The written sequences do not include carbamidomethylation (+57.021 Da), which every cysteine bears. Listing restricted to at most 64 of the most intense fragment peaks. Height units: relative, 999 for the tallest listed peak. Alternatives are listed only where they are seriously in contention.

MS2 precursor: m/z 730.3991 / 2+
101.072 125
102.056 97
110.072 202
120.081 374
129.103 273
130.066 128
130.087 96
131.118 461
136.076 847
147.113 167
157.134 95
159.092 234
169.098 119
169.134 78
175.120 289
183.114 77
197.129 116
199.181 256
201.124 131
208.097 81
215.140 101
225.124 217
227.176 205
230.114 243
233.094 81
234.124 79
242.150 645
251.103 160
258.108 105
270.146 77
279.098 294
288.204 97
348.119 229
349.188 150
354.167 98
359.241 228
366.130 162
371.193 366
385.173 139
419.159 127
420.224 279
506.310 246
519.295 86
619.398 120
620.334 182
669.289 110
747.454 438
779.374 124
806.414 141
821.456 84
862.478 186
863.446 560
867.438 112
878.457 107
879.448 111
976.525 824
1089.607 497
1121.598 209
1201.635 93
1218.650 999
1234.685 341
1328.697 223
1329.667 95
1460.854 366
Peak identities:
101.072  imm(Q)
102.056  imm(E)
120.081  imm(F)
175.120  y1
225.124  b2-17
230.114  int QE-28
242.150  b2
258.108  int QE
288.204  y2
354.167  b3-17
359.241  y3
371.193  b3
506.310  y4
619.398  y5
747.454  y6
862.478  y7
976.525  y8
1089.607  y9
1218.650  y10
1328.697  y11-18
Candidate sequences:
#1 LQELNDQLFALR [confident]
Mods: none; Monoisotopic mass: 1458.7831 Da; Intensity explained: 44%; Protein match: C2 domain-containing protein (Tb04.29M18.770, Q583I5); Location: 657-668; Order not fixed by the main ion series: L1-Q2

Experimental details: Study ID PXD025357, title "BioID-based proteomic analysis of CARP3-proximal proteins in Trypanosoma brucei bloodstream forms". This sample is of Trypanosoma brucei origin. Conditions of this sample: material: cells; time: bloodstream form. Protein digestion was performed with trypsin. The mass spectrometer was Q Exactive. Where isotope peaks gave a fragment's charge, it was converted to its singly charged m/z.